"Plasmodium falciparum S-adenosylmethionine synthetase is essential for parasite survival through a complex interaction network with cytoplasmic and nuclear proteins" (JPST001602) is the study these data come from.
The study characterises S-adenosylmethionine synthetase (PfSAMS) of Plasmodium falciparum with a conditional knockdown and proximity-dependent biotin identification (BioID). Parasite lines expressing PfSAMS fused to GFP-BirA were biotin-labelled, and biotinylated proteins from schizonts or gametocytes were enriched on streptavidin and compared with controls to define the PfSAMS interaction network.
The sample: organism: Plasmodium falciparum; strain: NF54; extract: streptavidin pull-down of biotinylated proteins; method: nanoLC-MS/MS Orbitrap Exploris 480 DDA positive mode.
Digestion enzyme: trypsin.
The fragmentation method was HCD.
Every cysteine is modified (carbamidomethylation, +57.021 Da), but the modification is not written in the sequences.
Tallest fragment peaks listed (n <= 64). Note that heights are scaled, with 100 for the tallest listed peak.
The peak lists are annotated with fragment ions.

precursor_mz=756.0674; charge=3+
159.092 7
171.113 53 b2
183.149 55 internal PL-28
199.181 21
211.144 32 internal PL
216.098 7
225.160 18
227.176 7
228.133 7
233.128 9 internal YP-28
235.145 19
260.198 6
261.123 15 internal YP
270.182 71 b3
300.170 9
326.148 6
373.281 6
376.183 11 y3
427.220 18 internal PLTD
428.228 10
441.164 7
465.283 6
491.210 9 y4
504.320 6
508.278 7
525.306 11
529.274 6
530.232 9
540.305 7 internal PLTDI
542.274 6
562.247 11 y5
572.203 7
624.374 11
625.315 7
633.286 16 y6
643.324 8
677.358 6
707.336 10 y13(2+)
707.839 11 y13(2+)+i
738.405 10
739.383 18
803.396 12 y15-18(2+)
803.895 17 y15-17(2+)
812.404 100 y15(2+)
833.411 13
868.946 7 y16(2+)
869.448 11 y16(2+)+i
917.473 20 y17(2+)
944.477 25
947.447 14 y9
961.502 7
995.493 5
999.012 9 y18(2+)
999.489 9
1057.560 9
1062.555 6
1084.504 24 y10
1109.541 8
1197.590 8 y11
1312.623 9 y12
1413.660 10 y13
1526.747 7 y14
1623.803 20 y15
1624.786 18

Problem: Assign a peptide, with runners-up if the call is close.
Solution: {"GIVYPLPLTDIHNSLAADNDK": "very strong, 99%"}

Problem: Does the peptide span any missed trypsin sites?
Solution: Missed sites: 0.